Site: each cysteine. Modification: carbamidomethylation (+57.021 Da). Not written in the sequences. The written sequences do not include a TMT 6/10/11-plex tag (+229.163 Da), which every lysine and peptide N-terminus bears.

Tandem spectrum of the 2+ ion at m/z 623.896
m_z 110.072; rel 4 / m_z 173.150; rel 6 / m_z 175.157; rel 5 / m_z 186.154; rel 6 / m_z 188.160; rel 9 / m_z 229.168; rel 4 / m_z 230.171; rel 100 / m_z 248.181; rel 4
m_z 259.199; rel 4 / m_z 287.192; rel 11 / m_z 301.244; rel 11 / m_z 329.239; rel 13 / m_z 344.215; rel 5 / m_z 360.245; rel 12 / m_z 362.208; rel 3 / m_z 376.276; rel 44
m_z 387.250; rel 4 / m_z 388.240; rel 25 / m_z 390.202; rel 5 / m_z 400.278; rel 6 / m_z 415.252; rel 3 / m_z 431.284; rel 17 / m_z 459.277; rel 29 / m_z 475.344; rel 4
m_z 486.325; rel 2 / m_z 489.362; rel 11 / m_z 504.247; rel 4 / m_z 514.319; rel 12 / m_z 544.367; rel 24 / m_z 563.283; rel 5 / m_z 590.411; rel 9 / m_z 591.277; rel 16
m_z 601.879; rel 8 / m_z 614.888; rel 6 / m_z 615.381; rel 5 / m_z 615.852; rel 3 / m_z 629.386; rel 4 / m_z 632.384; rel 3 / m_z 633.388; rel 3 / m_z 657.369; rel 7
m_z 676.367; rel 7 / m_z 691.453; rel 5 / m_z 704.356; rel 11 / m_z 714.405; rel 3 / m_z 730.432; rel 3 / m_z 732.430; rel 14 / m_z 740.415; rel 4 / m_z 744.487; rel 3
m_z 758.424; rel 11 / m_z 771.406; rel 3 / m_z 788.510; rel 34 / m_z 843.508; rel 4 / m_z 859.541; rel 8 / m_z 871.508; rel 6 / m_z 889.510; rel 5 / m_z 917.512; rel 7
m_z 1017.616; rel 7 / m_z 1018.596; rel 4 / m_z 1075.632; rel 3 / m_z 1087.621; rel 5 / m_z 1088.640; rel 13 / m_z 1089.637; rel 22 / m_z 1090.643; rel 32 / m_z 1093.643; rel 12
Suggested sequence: GTAPTTLK
Reliability: almost certain
Also possible: none
Intensity explained: 52% | Bond coverage: 7 of 7 | Protein: Proteoglycan 4 (PRG4, Q92954) | Species: Homo sapiens | Precursor neutral mass: 1245.777 Da
Explained peaks: y1 +K = 376.28 | y2 +L = 489.36 | y3 +T = 590.41 | y4 +T = 691.45 | y5 +P = 788.51 | y6 +A = 859.54 | b1 +G = 287.19 | b2 +T = 388.24 | b3 +A = 459.28 | b5 +PT = 657.37 | b6 +T = 758.42 | b7 +L = 871.51 | b6-H2O = 740.42 | a1 = 259.20 | a2 = 360.25 | a3 = 431.28 | a5 = 629.39 | a6 = 730.43 | precursor-H2O++ = 614.89 | precursor-NH3++ = 615.38 | tag ion = 230.17
Probably co-isolated: VANPCVK (2+), giving b2 = 400.28 | y2 = 475.34 | b3 = 514.32 | y4 = 732.43 | b5 = 771.41 | y6 = 917.51

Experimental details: The analysed material came from Homo sapiens. Sample conditions: run type: fraction series; material: synovial tissue; mixed groups: rheumatoid arthritis pools and osteoarthritis pools; extract: high pH reversed-phase peptide fraction. Proteolysis: trypsin. Peptides were fragmented with HCD and the spectra were recorded on Q Exactive.